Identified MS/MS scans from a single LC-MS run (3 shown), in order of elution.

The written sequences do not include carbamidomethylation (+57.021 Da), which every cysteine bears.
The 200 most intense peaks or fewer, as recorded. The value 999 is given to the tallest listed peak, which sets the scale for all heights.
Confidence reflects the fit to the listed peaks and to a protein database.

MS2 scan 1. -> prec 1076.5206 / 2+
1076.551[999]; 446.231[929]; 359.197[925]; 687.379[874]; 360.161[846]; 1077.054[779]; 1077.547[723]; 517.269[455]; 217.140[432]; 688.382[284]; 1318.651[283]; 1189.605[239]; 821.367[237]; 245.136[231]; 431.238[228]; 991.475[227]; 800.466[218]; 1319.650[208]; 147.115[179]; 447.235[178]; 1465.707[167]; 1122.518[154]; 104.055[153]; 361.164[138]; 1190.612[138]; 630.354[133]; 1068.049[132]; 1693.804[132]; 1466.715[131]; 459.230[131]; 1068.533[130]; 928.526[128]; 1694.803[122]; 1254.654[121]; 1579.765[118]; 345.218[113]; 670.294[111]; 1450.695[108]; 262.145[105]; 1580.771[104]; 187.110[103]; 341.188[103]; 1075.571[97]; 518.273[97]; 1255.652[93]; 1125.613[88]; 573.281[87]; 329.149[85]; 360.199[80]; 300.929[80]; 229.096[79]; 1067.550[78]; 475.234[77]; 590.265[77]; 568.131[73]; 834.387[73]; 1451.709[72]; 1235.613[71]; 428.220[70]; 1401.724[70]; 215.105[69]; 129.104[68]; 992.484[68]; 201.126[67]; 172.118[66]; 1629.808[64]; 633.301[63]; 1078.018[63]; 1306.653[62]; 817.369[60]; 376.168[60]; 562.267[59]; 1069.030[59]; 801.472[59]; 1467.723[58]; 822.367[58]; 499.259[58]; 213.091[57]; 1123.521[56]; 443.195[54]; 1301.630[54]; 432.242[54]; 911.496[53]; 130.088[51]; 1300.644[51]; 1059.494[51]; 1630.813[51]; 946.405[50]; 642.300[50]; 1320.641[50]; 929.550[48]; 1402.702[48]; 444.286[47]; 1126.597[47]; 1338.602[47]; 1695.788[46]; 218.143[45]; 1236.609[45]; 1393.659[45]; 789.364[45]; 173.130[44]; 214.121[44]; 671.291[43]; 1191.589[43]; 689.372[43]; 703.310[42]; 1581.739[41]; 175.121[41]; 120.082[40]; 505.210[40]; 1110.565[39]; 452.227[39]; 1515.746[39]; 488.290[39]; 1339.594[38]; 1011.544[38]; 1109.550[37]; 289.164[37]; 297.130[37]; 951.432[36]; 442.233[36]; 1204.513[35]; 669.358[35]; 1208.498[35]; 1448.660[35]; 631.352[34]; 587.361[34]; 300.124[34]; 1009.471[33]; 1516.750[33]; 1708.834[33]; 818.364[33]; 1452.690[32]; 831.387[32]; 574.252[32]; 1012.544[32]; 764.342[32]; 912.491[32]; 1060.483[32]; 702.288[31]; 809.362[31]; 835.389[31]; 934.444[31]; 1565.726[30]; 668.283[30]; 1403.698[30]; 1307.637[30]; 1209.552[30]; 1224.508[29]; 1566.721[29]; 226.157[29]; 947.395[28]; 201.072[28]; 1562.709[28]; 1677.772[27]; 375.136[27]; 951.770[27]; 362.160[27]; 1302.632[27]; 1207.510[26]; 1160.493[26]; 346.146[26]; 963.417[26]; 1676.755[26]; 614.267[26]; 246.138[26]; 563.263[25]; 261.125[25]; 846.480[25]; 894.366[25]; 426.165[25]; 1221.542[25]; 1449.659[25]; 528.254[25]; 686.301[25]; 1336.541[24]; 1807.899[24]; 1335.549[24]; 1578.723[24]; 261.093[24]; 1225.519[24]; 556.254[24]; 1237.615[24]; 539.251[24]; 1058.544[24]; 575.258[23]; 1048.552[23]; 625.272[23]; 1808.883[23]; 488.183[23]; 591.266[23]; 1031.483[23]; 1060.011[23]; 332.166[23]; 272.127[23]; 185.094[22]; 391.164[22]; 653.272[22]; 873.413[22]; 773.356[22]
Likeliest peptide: MIDVNNFENM(+15.99)QIGLASPDK, probability 0.99
Bond coverage: 16 of 18; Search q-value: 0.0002
Annotation: 104.055: imm M; 120.082: imm F; 129.104: y1-H2O; 130.088: y1-NH3; 147.115: y1; 185.094: int. SP; 187.110: int. DV-CO; 213.091: int. PD; 214.121: int. VN; 215.105: int. DV; 217.140: a2; 218.143: a2 M+1; 229.096: int. NN; 245.136: b2; 246.138: b2 M+1; 262.145: y2; 300.124: int. SPD; 329.149: int. DVN; 332.166: a3; 341.188: y3-H2O; 359.197: y3; 360.161: b3; 360.199: y3 M+1; 361.164: b3 M+1; 376.168: int. NNF; 391.164: int. NFE; 428.220: y4-H2O; 431.238: a4; 432.242: a4 M+1; 442.233: int. IDVN; 443.195: int. DVNN; 446.231: y4; 447.235: y4 M+1; 459.230: b4; 475.234: int. VNNF; 499.259: y5-H2O; 505.210: int. NNFE; 517.269: y5; 518.273: y5 M+1; 556.254: b5-NH3; 573.281: b5; 630.354: y6; 631.352: y6 M+1; 669.358: y7-H2O; 670.294: b6-NH3; 671.291: b6-NH3 M+1; 687.379: y7; 688.382: y7 M+1; 800.466: y8; 801.472: y8 M+1; 817.369: b7-NH3; 834.387: b7; 835.389: b7 M+1; 911.496: y9-NH3; 928.526: y9; 946.405: b8-NH3; 1058.544: y10-NH3; 1125.613: y11-CH4SO; 1189.605: y11; 1190.612: y11 M+1; 1207.510: b10-NH3; 1224.508: b10; 1225.519: b10 M+1; 1254.654: y12-CH4SO; 1255.652: y12-CH4SO M+1; 1300.644: y12-H2O; 1301.630: y12-NH3; 1302.632: y12-NH3 M+1; 1318.651: y12; 1319.650: y12 M+1; 1335.549: b11-NH3; 1401.724: y13-CH4SO; 1448.660: b12-NH3; 1449.659: b12-NH3 M+1; 1465.707: y13; 1466.715: y13 M+1; 1467.723: y13 M+2; 1579.765: y14; 1580.771: y14 M+1; 1629.808: y15-CH4SO; 1630.813: y15-CH4SO M+1; 1676.755: y15-NH3; 1677.772: y15-NH3 M+1; 1693.804: y15; 1694.803: y15 M+1
Probable co-eluting peptide: KPYVVNIEEATVQNDNYR (2+), giving 175.121: y1; 226.157: b2; 488.290: b4; 587.361: b5; 809.362: y6; 1338.602: y11

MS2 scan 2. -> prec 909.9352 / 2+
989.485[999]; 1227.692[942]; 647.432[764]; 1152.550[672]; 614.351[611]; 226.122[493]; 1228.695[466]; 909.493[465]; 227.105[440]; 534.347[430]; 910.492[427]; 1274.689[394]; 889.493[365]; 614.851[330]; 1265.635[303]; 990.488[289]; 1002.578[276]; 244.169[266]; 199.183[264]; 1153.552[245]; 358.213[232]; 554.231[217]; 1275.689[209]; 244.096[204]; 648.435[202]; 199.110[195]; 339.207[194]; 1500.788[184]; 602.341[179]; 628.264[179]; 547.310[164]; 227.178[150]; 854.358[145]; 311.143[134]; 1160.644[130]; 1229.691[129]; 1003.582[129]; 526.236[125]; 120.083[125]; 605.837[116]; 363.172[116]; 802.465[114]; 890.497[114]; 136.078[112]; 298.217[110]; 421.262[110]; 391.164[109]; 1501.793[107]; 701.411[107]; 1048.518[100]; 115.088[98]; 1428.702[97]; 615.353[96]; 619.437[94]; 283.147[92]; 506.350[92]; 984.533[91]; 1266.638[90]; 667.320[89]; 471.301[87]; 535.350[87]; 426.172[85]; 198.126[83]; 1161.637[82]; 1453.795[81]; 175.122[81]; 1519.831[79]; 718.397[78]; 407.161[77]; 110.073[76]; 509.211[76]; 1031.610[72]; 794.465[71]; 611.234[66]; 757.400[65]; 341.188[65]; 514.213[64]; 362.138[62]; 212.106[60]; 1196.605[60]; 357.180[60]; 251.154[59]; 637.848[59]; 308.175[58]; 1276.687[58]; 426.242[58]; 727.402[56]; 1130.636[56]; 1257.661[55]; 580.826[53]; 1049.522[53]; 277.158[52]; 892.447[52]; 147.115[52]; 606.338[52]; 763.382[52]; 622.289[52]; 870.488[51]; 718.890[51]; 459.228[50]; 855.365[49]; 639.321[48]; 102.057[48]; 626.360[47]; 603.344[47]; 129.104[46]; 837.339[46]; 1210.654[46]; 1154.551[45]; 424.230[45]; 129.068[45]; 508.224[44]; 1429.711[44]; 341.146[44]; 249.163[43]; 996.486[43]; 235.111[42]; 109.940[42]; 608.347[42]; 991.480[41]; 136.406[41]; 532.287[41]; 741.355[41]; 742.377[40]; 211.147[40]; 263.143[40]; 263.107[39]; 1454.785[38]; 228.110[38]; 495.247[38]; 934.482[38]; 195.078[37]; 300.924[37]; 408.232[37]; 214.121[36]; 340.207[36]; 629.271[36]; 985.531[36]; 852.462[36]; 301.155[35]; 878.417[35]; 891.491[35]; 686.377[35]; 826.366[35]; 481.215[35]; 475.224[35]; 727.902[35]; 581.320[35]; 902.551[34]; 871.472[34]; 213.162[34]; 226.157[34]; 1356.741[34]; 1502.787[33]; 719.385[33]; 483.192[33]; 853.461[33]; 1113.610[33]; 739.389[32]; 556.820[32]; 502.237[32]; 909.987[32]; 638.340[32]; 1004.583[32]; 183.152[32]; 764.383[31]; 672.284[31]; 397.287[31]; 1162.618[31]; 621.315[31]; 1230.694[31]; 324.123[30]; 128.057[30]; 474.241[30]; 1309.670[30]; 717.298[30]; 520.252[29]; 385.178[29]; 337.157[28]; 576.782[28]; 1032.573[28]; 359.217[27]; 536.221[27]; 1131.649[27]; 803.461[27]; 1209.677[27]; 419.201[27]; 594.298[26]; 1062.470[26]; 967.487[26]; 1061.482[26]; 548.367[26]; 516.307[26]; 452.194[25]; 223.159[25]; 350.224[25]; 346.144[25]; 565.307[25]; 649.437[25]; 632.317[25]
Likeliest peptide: GADFYIYPETDMGAIR, probability 0.99
Bond coverage: 9 of 15; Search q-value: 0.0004; Organism: Carnobacterium maltaromaticum
Annotation: 102.057: imm E; 120.083: imm F; 129.068: b2; 136.078: imm Y; 175.122: y1; 244.096: b3; 363.172: a4; 391.164: b4; 424.230: int. FYI; 426.172: int. DFY; 495.247: y9++; 526.236: a5; 536.221: b5-H2O; 547.310: y5; 554.231: b5; 576.782: y10++; 639.321: a6; 667.320: b6; 763.382: y7; 764.383: y7 M+1; 989.485: y9; 990.488: y9 M+1; 1152.550: y10; 1153.552: y10 M+1; 1154.551: y10 M+2; 1265.635: y11; 1266.638: y11 M+1; 1428.702: y12; 1429.711: y12 M+1

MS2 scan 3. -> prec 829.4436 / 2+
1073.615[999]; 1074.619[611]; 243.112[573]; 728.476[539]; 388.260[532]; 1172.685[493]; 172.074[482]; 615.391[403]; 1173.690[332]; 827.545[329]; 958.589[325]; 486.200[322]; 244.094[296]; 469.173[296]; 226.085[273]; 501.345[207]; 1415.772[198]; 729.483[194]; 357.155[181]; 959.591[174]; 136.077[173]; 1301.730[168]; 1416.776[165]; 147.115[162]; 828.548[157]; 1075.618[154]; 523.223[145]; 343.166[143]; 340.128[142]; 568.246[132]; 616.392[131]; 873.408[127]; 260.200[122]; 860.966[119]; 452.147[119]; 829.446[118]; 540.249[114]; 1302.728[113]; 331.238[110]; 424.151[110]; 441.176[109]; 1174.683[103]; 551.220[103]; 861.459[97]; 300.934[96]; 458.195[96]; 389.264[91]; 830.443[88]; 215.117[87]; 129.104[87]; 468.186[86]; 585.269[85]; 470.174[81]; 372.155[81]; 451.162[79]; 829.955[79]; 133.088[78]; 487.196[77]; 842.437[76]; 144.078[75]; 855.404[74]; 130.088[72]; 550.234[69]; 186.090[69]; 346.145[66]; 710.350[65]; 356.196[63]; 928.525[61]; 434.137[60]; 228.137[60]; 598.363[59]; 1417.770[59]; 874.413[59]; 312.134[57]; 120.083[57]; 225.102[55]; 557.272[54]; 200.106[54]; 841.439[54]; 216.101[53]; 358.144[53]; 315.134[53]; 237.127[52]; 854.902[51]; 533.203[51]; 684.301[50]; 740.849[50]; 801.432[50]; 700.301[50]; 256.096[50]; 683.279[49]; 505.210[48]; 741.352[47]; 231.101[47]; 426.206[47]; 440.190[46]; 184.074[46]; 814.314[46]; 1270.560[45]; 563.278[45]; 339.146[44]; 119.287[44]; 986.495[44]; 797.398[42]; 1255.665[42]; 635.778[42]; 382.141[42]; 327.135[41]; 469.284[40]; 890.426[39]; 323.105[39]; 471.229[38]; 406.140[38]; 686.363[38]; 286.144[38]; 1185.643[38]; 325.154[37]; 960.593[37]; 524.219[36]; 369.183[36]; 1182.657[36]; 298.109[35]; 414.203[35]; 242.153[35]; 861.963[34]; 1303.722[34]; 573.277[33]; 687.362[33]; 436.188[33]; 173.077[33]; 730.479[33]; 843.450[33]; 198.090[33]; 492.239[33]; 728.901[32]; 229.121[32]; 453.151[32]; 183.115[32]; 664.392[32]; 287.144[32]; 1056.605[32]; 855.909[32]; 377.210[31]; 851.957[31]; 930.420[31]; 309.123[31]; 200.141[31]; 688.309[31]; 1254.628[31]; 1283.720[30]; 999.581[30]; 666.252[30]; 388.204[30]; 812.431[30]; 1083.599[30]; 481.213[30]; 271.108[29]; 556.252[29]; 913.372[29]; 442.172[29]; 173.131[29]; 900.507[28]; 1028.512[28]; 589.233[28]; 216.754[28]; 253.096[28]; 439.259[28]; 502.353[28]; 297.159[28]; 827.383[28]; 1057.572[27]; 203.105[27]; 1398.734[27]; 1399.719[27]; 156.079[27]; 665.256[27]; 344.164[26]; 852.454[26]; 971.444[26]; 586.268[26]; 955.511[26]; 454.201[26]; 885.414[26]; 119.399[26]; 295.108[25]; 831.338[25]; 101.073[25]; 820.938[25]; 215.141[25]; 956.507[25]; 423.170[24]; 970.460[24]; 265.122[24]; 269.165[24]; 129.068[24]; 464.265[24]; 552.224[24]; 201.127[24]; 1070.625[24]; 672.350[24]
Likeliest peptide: NGANEVDMVINIGALK, probability 0.99
Bond coverage: 14 of 15; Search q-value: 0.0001; Organism: Carnobacterium maltaromaticum
Annotation: 101.073: int. GA-CO; 129.068: int. GA; 129.104: y1-H2O; 130.088: y1-NH3; 144.078: a2; 147.115: y1; 172.074: b2; 173.077: b2 M+1; 186.090: int. AN; 200.141: int. IN-CO; 201.127: int. EV-CO; 215.117: a3; 216.101: int. NE-CO; 225.102: b3-H2O; 226.085: b3-NH3; 228.137: int. IN; 229.121: int. EV; 242.153: int. IGA; 243.112: b3; 244.094: int. NE; 260.200: y2; 315.134: int. ANE; 325.154: int. NEV-H2O; 331.238: y3; 339.146: b4-H2O; 340.128: b4-NH3; 343.166: int. NEV; 346.145: int. VDM; 356.196: int. NIGA; 357.155: b4; 372.155: int. GANE; 388.260: y4; 389.264: y4 M+1; 414.203: int. ANEV; 458.195: int. NEVD; 468.186: b5-H2O; 469.173: b5-NH3; 470.174: b5-NH3 M+1; 486.200: b5; 501.345: y5; 502.353: y5 M+1; 557.272: a6; 568.246: b6-NH3; 585.269: b6; 586.268: b6 M+1; 598.363: y6-NH3; 615.391: y6; 616.392: y6 M+1; 700.301: b7; 728.476: y7; 729.483: y7 M+1; 814.314: b8-NH3; 827.545: y8; 828.548: y8 M+1; 829.446: p++; 829.955: p++ M+1; 831.338: b8; 958.589: y9; 959.591: y9 M+1; 960.593: y9 M+2; 1073.615: y10; 1074.619: y10 M+1; 1075.618: y10 M+2; 1172.685: y11; 1173.690: y11 M+1; 1283.720: y12-H2O; 1301.730: y12; 1302.728: y12 M+1; 1303.722: y12 M+2; 1415.772: y13; 1416.776: y13 M+1; 1417.770: y13 M+2

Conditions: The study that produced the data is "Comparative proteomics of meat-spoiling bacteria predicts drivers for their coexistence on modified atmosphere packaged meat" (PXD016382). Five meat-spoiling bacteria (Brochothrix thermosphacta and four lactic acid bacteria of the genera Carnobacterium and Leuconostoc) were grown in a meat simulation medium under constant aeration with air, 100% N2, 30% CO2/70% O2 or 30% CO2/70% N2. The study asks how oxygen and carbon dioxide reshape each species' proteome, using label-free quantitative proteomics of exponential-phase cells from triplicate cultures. Sample details: material: bacterial cells; medium: meat simulation medium; time: exponential growth phase. Enzyme used for proteolysis: trypsin. MS/MS on Q Exactive HF-X, fragmentation by HCD.